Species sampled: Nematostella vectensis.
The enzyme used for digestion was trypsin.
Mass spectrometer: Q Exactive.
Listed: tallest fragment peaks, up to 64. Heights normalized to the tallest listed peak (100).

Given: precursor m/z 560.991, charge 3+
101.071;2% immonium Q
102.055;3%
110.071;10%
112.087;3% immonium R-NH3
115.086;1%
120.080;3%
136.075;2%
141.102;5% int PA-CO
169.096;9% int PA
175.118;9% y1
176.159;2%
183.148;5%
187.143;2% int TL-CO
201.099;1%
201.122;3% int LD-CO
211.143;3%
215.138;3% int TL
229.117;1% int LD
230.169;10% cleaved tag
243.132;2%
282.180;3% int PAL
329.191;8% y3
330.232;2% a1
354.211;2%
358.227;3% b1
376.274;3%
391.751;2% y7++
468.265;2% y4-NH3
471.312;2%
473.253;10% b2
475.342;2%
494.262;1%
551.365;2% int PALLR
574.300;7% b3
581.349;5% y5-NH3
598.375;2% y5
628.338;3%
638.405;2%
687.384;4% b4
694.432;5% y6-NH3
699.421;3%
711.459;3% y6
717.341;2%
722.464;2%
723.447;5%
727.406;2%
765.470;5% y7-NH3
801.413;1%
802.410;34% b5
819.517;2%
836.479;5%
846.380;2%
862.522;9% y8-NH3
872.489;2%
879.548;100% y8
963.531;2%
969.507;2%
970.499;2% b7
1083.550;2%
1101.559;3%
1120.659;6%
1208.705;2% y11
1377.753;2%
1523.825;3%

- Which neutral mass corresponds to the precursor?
  1679.951 Da; that is (m/z − 1.00728) times 3.

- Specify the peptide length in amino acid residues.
  13 amino acid residues.

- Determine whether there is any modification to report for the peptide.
  Yes, it bears a TMT 6/10/11-plex tag on the N-terminus.

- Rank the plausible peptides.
  [TMT6plex]-QDTLDPALLRPGR, probability 0.99

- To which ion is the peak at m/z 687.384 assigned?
  The signal at m/z 687.384 corresponds to b4, namely the first 4 residues (QDTL), charge 1+.